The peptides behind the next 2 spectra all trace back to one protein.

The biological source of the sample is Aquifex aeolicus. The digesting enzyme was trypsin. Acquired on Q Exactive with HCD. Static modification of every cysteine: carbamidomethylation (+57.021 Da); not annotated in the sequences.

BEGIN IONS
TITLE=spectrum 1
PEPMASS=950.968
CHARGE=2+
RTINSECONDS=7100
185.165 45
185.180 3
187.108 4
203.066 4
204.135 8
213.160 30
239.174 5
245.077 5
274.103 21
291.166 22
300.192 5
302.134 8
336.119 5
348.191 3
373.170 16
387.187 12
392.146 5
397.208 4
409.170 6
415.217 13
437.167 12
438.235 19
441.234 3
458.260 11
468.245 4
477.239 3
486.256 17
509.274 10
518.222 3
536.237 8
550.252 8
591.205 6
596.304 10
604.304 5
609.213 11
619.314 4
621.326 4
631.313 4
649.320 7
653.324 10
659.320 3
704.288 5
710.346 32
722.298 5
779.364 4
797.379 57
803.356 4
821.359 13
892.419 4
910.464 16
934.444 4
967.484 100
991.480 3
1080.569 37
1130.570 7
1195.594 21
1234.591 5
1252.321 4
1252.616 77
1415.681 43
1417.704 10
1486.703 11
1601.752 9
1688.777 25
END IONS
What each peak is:
mz,ion
204.14,y2
291.17,y3
438.24,y4
509.27,y5
596.30,y6
653.32,y7
710.35,y8
797.38,y9
910.46,y10
967.48,y11
1080.57,y12
1195.59,y13
1252.62,y14
1415.68,y15
1601.75,y17
1688.78,y18
213.16,b2
300.19,b3
415.22,b4
486.26,b5
649.32,b6
934.44,b9
991.48,b10
187.11,y2-17
779.36,y9-18
397.21,b4-18
468.25,b5-18
631.31,b6-18
803.36,b8-18
185.17,a2
458.26,a5
621.33,a6
203.07,int(SD)
274.10,int(SDA)
302.13,int(VSD)
336.12,int(YGD)
373.17,int(VSDA)
437.17,int(SDAY)
Proposed peptides:
1. IVSDAYGDIGLSGGSAFSGK - 0.99

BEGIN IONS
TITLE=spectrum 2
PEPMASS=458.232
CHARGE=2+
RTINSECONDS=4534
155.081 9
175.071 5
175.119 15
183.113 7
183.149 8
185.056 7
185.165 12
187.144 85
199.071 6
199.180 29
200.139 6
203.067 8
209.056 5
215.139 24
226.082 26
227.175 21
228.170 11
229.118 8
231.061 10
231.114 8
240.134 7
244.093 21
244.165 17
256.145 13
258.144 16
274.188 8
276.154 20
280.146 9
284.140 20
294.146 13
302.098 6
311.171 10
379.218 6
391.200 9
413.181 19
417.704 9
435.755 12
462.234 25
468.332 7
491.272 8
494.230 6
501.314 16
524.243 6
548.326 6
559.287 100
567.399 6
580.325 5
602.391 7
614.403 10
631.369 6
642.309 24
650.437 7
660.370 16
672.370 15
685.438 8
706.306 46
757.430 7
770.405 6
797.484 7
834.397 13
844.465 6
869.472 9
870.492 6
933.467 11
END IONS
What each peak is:
mz,ion
276.15,y2
462.23,y3
559.29,y4
280.15,y4(2+)
672.37,y5
244.09,b2
258.14,y2-18
226.08,b2-18
413.18,int(PWE)
Proposed peptides:
1. ENLPWEK - 0.95
Probable co-eluting peptide: TLIIVKPDAM[Oxidation]EK [z=3] - b2 215.14, y4 494.23, y6 706.31, y7 834.40, y8 933.47

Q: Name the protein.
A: S-adenosylmethionine synthase (metK, O67222).

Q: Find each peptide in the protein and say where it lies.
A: IVSDAYGDIGLSGGSAFSGK (241-260), ENLPWEK (358-364).

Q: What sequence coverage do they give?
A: Sequence coverage: 27/376 residues, 7%.